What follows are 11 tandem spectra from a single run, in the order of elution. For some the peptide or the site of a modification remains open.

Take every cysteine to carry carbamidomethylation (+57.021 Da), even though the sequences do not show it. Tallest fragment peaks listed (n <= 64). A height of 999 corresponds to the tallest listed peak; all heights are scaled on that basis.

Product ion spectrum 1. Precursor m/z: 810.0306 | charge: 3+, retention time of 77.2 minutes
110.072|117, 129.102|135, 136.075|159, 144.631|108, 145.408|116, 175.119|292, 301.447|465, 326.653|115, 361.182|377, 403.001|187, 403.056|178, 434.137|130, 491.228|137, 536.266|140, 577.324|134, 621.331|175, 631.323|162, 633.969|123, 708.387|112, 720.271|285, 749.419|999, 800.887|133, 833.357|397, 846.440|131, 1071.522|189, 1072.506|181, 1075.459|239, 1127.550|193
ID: QHELLSQEQCVNQLEDDGER picked at isotope +1
Confidence: fairly confident, 85%
Other candidates: other - doubtful, 15%
Peak labels:
175.119  y1
361.182  y3
720.271  y6
833.357  y7
1075.459  y9
621.331  b5
491.228  b4-NH3
110.072  imm. H

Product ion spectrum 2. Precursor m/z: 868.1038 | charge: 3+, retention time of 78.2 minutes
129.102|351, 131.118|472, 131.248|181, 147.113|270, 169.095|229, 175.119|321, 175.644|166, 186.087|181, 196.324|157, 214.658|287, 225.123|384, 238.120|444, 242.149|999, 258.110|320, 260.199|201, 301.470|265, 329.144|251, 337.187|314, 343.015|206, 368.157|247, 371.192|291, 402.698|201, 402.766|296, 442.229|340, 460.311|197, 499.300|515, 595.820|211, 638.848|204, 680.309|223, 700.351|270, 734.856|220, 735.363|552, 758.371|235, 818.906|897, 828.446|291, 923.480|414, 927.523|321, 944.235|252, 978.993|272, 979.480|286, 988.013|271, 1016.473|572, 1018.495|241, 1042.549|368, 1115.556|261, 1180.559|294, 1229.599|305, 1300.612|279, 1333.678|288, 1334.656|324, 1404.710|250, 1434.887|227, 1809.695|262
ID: LQEANAQLAEQAGPHDVEVTPVQR picked at isotope +2
Confidence: tentative, 60%
Other candidates: LQEAN[+0.9840]AQLAEQAGPHDVEVTPVQR picked at isotope +1 - doubtful, 30%; LQEANAQ[+0.9840]LAEQAGPHDVEVTPVQR picked at isotope +1 - doubtful, 10%
A deamidated peptide is hard to tell from a heavier isotope of the unmodified one.
Peak labels under the best match:
175.119  y1
499.300  y4
828.446  y7
927.523  y8
1042.549  y9
1333.678  y12
1404.710  y13
923.480  y17++
1115.556  y21++
242.149  b2
371.192  b3
442.229  b4
758.371  y14-NH3++
978.993  y18-NH3++
225.123  b2-NH3
329.144  internal QEA

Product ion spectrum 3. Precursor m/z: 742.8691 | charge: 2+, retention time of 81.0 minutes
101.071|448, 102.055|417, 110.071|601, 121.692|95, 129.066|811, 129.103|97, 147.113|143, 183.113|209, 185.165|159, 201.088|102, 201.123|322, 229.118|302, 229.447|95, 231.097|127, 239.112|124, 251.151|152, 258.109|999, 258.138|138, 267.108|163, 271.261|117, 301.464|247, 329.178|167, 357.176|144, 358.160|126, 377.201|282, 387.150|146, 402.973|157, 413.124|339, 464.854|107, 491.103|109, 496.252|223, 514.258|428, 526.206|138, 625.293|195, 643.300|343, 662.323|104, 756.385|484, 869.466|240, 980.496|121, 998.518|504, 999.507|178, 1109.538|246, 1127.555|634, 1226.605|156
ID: GAEVEEILEHTEK picked at isotope +1
Confidence: confident, 99%
Peak labels:
147.113  y1
377.201  y3
514.258  y4
643.300  y5
756.385  y6
869.466  y7
998.518  y8
1127.555  y9
1226.605  y10
129.066  b2
258.109  b3
357.176  b4
129.103  y1-H2O
496.252  y4-H2O
625.293  y5-H2O
980.496  y8-H2O
1109.538  y9-H2O
101.071  a2
329.178  a4
201.088  internal AE
201.123  internal EV-CO
229.118  internal EV
231.097  internal TE
239.112  internal HT
267.108  internal EH
358.160  internal EVE
102.055  imm. E
110.071  imm. H

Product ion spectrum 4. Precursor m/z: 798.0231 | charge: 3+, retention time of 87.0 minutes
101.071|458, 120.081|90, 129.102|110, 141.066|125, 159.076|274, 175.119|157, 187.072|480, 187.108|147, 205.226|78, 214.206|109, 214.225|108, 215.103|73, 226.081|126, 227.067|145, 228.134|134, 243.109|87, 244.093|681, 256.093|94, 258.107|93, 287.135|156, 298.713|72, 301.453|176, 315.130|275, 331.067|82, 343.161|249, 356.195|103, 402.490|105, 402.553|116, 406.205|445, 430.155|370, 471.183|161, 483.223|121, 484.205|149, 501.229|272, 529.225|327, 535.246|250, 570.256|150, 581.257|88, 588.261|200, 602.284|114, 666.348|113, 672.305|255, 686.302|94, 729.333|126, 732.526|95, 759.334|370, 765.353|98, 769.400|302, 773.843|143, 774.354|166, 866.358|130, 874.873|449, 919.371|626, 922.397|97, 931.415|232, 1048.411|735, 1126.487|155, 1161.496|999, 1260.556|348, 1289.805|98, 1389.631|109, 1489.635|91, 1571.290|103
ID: GEQDVISDGTQVLECSHEGSSR picked at isotope +2
Confidence: confident, 99%
Peak labels:
175.119  y1
406.205  y4
535.246  y5
672.305  y6
759.334  y7
919.371  y8
1048.411  y9
1161.496  y10
581.257  y10++
1260.556  y11
773.843  y14++
874.873  y16++
931.415  y17++
187.072  b2
315.130  b3
430.155  b4
529.225  b5
729.333  b7
686.302  y12-NH3++
866.358  y16-NH3++
159.076  a2
287.135  a3
501.229  a5
187.108  internal DV-CO
215.103  internal DV
228.134  internal QV
244.093  internal QD
258.107  internal EQ
343.161  internal QDV
101.071  imm. Q

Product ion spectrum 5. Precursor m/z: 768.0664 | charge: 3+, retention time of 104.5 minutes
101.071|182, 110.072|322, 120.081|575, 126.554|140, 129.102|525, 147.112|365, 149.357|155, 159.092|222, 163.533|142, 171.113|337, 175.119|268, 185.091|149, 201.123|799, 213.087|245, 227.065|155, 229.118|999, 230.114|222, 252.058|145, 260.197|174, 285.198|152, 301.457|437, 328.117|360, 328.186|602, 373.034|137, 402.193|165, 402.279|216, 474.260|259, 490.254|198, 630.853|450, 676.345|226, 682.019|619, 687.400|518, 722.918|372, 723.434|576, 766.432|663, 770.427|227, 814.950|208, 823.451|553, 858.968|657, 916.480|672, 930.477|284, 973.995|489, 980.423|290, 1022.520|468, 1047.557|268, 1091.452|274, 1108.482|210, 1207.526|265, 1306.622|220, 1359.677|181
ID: LGSPDDANSALLSLPGYRPTTR picked at isotope +1
Confidence: confident, 99%
Peak labels:
175.119  y1
474.260  y4
630.853  y11++
687.400  y12++
722.918  y13++
766.432  y14++
823.451  y15++
858.968  y16++
916.480  y17++
973.995  y18++
1022.520  y19++
682.019  y19+++
171.113  b2
930.477  y8-NH3

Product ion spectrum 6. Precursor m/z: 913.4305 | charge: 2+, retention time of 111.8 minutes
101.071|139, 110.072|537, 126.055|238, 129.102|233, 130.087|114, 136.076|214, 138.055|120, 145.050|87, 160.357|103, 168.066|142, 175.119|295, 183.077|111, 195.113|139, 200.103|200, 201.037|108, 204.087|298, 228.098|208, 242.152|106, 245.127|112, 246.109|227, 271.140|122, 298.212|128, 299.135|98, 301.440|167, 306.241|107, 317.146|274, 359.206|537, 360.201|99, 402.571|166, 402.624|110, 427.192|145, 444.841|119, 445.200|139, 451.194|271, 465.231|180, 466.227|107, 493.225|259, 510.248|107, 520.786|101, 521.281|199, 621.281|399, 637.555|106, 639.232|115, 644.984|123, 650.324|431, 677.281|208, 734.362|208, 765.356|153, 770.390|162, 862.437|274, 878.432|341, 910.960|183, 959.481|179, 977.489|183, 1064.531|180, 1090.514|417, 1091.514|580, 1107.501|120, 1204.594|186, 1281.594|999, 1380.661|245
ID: SSAAQVGCSVLDEAFQR picked at isotope +1
Confidence: confident, 99%
Peak labels:
175.119  y1
521.281  y4
650.324  y5
765.356  y6
878.432  y7
977.489  y8
1064.531  y9
1281.594  y11
1380.661  y12
246.109  b3
317.146  b4
445.200  b5
959.481  y8-H2O
228.098  b3-H2O
299.135  b4-H2O
427.192  b5-H2O
271.140  internal AAQ
101.071  imm. Q

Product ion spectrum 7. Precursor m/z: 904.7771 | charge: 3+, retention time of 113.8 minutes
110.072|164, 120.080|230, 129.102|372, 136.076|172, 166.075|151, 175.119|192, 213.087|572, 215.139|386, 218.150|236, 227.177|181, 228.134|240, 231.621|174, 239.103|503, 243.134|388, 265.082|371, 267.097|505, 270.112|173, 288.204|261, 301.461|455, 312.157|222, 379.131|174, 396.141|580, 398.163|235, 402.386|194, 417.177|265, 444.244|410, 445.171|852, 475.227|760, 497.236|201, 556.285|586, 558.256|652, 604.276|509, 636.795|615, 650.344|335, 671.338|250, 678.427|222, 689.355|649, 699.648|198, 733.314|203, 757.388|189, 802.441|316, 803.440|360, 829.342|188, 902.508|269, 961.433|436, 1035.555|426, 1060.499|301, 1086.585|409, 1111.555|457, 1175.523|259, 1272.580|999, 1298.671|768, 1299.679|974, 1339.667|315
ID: LEGDLKGPSVDVEVPDVDLECPEAK picked at isotope +2
Confidence: fairly confident, 90%
Peak labels:
218.150  y2
444.244  y4
604.276  y5
733.314  y6
961.433  y8
1060.499  y9
1175.523  y10
1272.580  y11
636.795  y11++
243.134  b2
1111.555  b11
556.285  b11++
1339.667  b13
129.102  y1-H2O
215.139  a2
312.157  internal VPD

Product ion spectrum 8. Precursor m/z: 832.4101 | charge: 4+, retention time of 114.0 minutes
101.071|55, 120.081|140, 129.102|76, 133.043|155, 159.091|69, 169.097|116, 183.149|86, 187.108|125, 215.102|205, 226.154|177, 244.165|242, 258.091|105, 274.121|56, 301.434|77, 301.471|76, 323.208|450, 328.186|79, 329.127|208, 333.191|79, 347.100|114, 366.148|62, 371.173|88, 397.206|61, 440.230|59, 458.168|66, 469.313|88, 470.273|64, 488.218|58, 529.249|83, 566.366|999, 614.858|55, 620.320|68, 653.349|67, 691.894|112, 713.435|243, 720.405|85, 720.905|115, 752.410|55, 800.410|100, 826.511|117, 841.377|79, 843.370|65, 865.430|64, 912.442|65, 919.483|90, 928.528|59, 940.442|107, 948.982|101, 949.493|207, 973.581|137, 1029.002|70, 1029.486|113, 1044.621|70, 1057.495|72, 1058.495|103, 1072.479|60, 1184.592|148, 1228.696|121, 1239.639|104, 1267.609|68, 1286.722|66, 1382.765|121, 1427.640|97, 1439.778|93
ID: VDLCVGRPCPICPACEGPGPSAFIFPPKPK picked at isotope +3
Confidence: confident, 99%
Peak labels:
244.165  y2
469.313  y4
566.366  y5
713.435  y6
826.511  y7
973.581  y8
1044.621  y9
1228.696  y11
614.858  y11++
1382.765  y13
691.894  y13++
720.405  y14++
948.982  y18++
1029.002  y19++
215.102  b2
328.186  b3
488.218  b4
800.410  b7
1057.495  b9
529.249  b9++
1427.640  b12
129.102  y1-H2O
226.154  y2-H2O
440.230  b8-H2O++
187.108  a2
169.097  internal PA
258.091  internal PC
274.121  internal LC
323.208  internal PPK
329.127  internal CPA
347.100  internal CEG
371.173  internal CPI
458.168  internal PACE
470.273  internal FPPK
120.081  imm. F
133.043  imm. C(cam)
720.905  y14++ M+1
1058.495  b9 M+1

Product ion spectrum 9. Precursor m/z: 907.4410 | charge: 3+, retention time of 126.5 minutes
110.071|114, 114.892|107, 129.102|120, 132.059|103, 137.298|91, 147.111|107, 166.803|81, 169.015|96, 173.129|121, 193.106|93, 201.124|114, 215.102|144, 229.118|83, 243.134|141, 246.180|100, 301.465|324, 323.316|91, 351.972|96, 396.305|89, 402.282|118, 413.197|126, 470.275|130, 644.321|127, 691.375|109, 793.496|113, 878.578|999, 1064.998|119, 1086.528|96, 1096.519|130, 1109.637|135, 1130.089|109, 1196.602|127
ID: VDLEAPSLDVHMESPDINIEGPDVK picked at isotope +1
Confidence: fairly confident, 90%
Peak labels:
147.111  y1
246.180  y2
644.321  y6
1196.602  y11
1096.519  y20++
215.102  b2
129.102  y1-H2O
110.071  imm. H

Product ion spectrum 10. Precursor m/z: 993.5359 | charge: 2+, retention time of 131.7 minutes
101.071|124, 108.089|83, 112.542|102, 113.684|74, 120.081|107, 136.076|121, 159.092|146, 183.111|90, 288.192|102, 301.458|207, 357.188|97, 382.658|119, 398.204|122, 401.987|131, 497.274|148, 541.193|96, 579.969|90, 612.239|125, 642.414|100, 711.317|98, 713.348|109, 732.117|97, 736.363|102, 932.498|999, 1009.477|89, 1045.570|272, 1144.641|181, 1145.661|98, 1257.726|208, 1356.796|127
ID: QAGDWAVLVLPPQPSPGPR picked at isotope +1
Confidence: fairly confident, 90%
Peak labels:
932.498  y9
1045.570  y10
1144.641  y11
1257.726  y12
1356.796  y13
612.239  b6-NH3
101.071  a1
357.188  internal WAV
159.092  imm. W

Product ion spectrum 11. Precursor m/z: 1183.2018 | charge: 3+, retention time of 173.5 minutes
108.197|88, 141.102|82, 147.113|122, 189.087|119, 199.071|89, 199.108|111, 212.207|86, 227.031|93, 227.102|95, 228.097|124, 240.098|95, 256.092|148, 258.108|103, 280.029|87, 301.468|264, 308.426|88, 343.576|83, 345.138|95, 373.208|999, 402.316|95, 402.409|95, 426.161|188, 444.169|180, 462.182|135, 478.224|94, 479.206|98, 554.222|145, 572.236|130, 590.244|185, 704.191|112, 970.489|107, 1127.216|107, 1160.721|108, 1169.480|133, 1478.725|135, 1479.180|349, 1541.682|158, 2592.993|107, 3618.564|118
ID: STGSEQPAGCLEN[+0.9840]QVSVFLEEICHEEEIPEK picked at isotope +1
Confidence: tentative, 45%
Other candidates: STGSEQPAGCLENQ[+0.9840]VSVFLEEICHEEEIPEK picked at isotope +1 - doubtful, 10%; other - tentative, 45%
Peak labels under the best match:
147.113  y1
373.208  y3
1541.682  y12
1479.180  y25++
189.087  b2
462.182  b5
590.244  b6
228.097  b3-H2O
444.169  b5-H2O
572.236  b6-H2O
199.108  internal PE-CO
227.102  internal PE
240.098  internal EQ-H2O
258.108  internal EQ
345.138  internal SEQ

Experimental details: In terms of species, the sample is from Sus scrofa domesticus. The proteins underwent trypsin digestion. Note that the data were acquired on Q Exactive HF with HCD fragmentation.